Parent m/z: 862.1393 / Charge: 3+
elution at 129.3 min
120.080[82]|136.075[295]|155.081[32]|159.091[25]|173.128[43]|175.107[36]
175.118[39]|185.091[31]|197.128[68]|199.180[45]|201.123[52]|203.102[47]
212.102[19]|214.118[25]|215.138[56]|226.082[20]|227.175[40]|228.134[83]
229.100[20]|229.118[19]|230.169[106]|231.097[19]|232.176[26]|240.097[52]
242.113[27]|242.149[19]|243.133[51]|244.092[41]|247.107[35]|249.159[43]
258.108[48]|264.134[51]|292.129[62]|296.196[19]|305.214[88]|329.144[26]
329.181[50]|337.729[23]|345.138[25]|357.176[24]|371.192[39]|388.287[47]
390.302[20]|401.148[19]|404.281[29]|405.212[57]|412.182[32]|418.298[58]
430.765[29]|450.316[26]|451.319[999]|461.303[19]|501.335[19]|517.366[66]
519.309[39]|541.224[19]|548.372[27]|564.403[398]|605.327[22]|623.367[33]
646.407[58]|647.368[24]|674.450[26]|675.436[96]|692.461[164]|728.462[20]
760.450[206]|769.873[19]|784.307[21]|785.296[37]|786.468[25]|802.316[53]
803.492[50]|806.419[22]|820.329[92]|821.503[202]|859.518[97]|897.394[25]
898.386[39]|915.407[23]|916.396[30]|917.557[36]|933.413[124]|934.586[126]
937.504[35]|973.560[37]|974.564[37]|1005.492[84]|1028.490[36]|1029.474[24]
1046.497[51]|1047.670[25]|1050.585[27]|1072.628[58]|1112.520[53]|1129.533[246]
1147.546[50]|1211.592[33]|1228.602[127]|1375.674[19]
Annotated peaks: y1 +K(tmtpro) = 451.319, y2 +I = 564.403, y3 +Q = 692.461, y4 +E = 821.503, y5 +L = 934.586, y6 +L = 1047.670, b2 +TT = 203.102, b8 = 820.329, b9 +I = 933.413, b10 +L = 1046.497, b11 +T = 1147.546, y3-H2O = 674.450, y3-NH3 = 675.436, y4-H2O = 803.492, y5-NH3 = 917.557, b2-H2O = 185.091, b3-H2O = 242.113, b4-H2O = 329.144, b8-H2O = 802.316, b9-H2O = 915.407, b10-H2O = 1028.490, b10-NH3 = 1029.474, b11-H2O = 1129.533, b12-H2O = 1228.602, a2 = 175.107, int(TV-CO) = 173.128, int(LT-H2O) = 197.128, int(IL-CO) = 199.180, int(TV) = 201.123, int(LT) = 215.138, int(EN-H2O) = 226.082, int(IL) = 227.175, int(VQ) = 228.134, int(TE) = 231.097, int(EQ-H2O) = 240.097, int(QI) = 242.149, int(EI) = 243.133, int(EN) = 244.092, int(EQ) = 258.108, int(QY-CO) = 264.134, int(QY) = 292.129, int(TVQ) = 329.181, int(TEN) = 345.138, int(NEI) = 357.176, int(LEQ) = 371.192, int(QYL) = 405.212, Imm-Y = 136.075, tag ion = 305.214
Best hit: TTGSTENEILTVQYLLEQIK(tmtpro), probability 0.99
PTMs: a TMTpro tag on K20 | Elemental formula: C108[13C]7H191N25[15N]2O39 | Theoretical neutral mass: 2583.3968 Da | Precursor error: -0.3 ppm | Bond coverage: 11 of 19 | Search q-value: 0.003 | Species: Mus musculus

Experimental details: The sample was prepared from Mus musculus. Sample conditions: material: chondrocytes; extract: total protein (unenriched); fraction: 04. Protein digestion was performed with trypsin. The experiment used Orbitrap Fusion Lumos as its mass spectrometer.